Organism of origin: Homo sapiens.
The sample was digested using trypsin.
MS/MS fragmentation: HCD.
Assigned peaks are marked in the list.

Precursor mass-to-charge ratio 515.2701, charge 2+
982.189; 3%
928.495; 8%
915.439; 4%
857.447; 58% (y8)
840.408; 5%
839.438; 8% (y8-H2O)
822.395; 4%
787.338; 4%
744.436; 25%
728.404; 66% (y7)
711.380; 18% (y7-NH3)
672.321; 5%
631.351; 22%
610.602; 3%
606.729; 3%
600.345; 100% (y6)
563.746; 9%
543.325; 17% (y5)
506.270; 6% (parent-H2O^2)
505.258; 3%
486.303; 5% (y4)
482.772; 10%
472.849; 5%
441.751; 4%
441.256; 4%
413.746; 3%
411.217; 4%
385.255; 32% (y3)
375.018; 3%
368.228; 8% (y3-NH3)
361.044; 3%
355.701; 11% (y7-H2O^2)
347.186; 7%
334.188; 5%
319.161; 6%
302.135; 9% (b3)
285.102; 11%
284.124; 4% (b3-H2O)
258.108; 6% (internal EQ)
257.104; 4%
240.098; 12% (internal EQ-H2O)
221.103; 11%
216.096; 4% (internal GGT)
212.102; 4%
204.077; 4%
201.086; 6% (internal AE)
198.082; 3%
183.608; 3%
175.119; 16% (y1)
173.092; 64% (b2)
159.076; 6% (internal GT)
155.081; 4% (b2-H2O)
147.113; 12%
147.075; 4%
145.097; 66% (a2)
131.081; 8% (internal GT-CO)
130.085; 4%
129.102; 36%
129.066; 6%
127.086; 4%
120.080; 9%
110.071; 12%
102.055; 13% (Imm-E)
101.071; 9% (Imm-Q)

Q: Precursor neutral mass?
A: 1028.526 Da; that is (m/z − 1.00728) times 2.

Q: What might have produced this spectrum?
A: TAEQGGTPIR
Reliability: almost certain, 99%

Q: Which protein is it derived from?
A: Intermembrane lipid transfer protein VPS13D (VPS13D, Q5THJ4), residues 3973 to 3982.

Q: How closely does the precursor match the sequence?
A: Theoretical m/z 515.2698; mass error +0.6 ppm.

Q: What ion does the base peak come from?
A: Ion: y6. m/z: 600.345. Corresponds to the last 6 residues (GGTPIR), charge 1+.